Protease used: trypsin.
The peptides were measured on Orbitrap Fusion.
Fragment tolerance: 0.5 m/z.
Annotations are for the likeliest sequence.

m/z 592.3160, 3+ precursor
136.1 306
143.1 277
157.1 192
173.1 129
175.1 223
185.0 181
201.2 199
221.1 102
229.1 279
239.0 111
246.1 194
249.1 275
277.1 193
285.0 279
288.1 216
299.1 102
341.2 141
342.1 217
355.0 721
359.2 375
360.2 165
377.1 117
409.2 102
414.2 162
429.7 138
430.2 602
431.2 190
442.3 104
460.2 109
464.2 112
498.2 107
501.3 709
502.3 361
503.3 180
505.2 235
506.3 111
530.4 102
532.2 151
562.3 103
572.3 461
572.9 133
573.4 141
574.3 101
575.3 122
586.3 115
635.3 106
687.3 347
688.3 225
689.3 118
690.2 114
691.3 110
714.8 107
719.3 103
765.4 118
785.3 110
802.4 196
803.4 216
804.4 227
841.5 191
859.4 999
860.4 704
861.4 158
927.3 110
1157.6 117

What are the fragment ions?
175.1 → y1 +R
246.1 → y2 +A
359.2 → y3 +I
430.2 → y4 +A
501.3 → y5 +A
572.3 → y6 +A
687.3 → y7 +D
802.4 → y8 +D
859.4 → y9 +G
1157.6 → y13
277.1 → b2 +YI
505.2 → b4 +LD
803.4 → b8
765.4 → b16 2+
157.1 → y1-H2O
229.1 → y2-NH3
341.2 → y3-H2O
342.1 → y3-NH3
249.1 → a2
785.3 → b8-H2O or y8-NH3
586.3 → precursor-H2O 3+
136.1 → immonium Y
431.2 → y4 M+1
860.4 → y9 M+1

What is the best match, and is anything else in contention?
YILDLGAGIGDDAAAIAR
P(correct): 99%
Alternative assignments: none found

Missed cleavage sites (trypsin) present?
No missed cleavages.